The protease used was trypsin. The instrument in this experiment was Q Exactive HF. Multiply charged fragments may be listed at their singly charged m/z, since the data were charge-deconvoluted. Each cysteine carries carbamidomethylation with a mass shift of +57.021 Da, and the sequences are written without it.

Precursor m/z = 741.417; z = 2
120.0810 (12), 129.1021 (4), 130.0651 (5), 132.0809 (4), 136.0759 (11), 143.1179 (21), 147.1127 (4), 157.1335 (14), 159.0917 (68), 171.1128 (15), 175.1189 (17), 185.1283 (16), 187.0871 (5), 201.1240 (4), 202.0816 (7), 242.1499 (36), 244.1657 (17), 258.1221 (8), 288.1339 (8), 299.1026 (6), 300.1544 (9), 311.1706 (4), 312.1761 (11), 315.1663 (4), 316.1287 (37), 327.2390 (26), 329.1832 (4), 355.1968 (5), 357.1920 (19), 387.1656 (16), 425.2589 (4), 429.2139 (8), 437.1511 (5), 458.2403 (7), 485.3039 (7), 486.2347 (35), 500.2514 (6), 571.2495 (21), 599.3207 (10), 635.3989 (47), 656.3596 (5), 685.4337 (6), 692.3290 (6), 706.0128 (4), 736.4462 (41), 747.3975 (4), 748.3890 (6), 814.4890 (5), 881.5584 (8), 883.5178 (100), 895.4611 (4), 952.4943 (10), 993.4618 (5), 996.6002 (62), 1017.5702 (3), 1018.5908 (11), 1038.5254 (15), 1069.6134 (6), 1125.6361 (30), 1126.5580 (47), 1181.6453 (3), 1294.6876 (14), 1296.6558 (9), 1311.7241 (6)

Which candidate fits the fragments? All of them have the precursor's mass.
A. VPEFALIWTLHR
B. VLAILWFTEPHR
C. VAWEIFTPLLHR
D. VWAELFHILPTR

Final answer: C, VAWEIFTPLLHR. The matched b and y ions number 3 for A, 2 for B, 14 for C and 8 for D.

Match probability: 99%
Assignments:
120.0810 → imm(F)
143.1179 → a2
159.0917 → imm(W)
171.1128 → b2
175.1189 → y1
258.1221 → int AW
288.1339 → int WE-CO
312.1761 → y2
316.1287 → int WE
357.1920 → b3
387.1656 → int AWE
425.2589 → y3
429.2139 → int WEI
458.2403 → a4
486.2347 → b4
500.2514 → int AWEI
599.3207 → b5
635.3989 → y5
656.3596 → y10++
736.4462 → y6
883.5178 → y7
996.6002 → y8
1125.6361 → y9
1294.6876 → y10-NH3
1311.7241 → y10